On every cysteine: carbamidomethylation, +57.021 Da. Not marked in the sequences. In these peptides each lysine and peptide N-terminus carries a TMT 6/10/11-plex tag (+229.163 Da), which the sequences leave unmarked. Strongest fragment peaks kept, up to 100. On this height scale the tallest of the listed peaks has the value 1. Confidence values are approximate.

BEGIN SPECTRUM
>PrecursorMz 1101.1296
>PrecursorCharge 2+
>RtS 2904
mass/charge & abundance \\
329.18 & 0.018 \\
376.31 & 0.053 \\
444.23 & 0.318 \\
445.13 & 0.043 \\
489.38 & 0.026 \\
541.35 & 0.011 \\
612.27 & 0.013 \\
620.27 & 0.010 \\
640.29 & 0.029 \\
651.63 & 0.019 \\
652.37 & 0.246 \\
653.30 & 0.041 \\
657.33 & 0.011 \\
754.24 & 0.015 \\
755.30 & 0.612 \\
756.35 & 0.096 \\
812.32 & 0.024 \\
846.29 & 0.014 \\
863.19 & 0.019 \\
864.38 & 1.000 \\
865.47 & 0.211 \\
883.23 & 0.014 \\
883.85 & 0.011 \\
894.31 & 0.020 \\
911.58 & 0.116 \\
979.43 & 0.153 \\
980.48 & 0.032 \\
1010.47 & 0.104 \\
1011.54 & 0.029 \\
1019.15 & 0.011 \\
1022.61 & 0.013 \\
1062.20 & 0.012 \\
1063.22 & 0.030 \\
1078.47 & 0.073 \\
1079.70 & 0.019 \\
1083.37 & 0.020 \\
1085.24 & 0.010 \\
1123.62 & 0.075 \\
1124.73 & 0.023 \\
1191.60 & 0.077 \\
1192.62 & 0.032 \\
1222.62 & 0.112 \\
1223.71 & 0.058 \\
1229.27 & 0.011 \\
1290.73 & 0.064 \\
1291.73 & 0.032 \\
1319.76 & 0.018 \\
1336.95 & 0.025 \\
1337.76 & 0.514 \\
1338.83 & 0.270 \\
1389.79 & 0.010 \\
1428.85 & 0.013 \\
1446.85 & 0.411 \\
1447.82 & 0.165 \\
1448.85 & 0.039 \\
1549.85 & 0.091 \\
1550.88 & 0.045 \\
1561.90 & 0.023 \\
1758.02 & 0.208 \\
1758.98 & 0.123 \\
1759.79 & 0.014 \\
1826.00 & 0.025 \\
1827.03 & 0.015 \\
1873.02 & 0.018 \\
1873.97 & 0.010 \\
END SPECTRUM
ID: VDPVDGVVLVDPDYLK (high, 99%)
Modifications: only the fixed ones; Formula: C96[13C]8H167N19[15N]2O30; Calculated mass: 2200.2397 Da; Error: +2.3 ppm; Bond coverage: 12 of 15; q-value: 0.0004; Source protein: Beta-arrestin-2 (ARRB2, P32121); Taxon: Homo sapiens; Measured neutral mass: 2200.245 Da
Peak annotations: 376.31 y1; 489.38 y2; 652.37 y3; 864.38 y5; 979.43 y6; 1078.47 y7; 1191.60 y8; 1290.73 y9; 1446.85 y11; 1561.90 y12; 1758.02 y14; 444.23 b2; 640.29 b4; 755.30 b5; 812.32 b6; 911.58 b7; 1010.47 b8; 1123.62 b9; 1222.62 b10; 1337.76 b11; 1549.85 b13; 1826.00 b15; 445.13 b2 M+1; 653.30 y3 M+1; 756.35 b5 M+1; 865.47 y5 M+1; 980.48 y6 M+1; 1011.54 b8 M+1; 1124.73 b9 M+1; 1192.62 y8 M+1; 1223.71 b10 M+1; 1291.73 y9 M+1; 1338.83 b11 M+1; 1447.82 y11 M+1; 1550.88 b13 M+1; 1758.98 y14 M+1; 1827.03 b15 M+1

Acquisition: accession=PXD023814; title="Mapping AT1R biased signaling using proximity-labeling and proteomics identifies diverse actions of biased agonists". Species of origin: Homo sapiens. Conditions of this sample: material: cells (streptavidin-enriched proximity-labeled proteins); genotype: doxycycline-inducible AT1R-APEX overexpression; extract: biotin-streptavidin enrichment; method: TMT multiplexed labeling, Orbitrap. Proteins were digested with trypsin. Fragmented by CID. Low-resolution MS/MS; allow 0.5 m/z on fragment masses.